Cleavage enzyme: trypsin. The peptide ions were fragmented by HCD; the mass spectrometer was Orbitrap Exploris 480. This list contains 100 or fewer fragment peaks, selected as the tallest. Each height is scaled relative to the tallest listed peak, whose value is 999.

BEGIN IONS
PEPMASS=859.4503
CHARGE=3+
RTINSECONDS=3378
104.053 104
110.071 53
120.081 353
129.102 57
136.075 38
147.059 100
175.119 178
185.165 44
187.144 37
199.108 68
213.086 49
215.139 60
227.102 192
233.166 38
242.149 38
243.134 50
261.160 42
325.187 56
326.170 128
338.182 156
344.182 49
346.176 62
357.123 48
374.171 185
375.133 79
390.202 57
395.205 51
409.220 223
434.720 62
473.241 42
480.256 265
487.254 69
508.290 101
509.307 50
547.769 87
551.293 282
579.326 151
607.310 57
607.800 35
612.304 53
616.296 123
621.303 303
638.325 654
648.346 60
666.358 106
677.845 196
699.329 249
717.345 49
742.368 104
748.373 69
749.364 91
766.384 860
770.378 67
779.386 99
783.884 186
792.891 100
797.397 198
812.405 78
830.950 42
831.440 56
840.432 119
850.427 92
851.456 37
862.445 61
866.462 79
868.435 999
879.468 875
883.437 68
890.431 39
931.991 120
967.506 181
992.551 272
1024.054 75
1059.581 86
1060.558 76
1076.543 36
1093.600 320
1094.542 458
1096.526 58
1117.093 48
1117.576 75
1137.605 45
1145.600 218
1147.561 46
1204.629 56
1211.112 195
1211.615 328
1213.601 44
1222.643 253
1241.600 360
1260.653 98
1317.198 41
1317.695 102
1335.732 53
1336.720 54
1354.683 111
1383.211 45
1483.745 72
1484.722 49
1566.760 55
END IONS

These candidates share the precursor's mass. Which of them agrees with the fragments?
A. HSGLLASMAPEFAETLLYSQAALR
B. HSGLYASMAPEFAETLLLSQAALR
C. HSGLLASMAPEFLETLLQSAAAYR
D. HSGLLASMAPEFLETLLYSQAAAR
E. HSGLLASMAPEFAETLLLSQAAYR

Answer: C

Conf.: 99%
Assigned peaks: y1 = 175.119, y2 = 338.182, y3 = 409.220, y4 = 480.256, y5 = 551.293, y6 = 638.325, y7 = 766.384, y8 = 879.468, y9 = 992.551, y10 = 1093.600, y11 = 1222.643, y12 = 1335.732, b4 = 395.205, b5 = 508.290, b6 = 579.326, b7 = 666.358, b8 = 797.397, b9 = 868.435, b9^2 = 434.720, b11^2 = 547.769, b12 = 1241.600, b12^2 = 621.303, b13 = 1354.683, b13^2 = 677.845, b14^2 = 742.368, b15^2 = 792.891, y7-18 = 748.373, y7-17 = 749.364, y8-17 = 862.445, y11-18 = 1204.629, y23-17^2 = 1211.615, b7-18 = 648.346, b8-18 = 779.386, b8-18^2 = 390.202, b9-18 = 850.427, b12-18^2 = 612.304, b15-18 = 1566.760, b15-18^2 = 783.884, b16-18^2 = 840.432, a12 = 1213.601, int(TL-28) = 187.144, int(PE-28) = 199.108, int(TL) = 215.139, int(PE) = 227.102, int(FL-28) = 233.166, int(LQ) = 242.149, int(LE) = 243.134, int(FL) = 261.160, int(LET-18) = 326.170, int(LET) = 344.182, int(PEF) = 374.171, int(PEFL) = 487.254, int(PEFLE) = 616.296, int(PEFLET) = 717.345, imm(M) = 104.053, imm(H) = 110.071, imm(F) = 120.081, imm(Y) = 136.075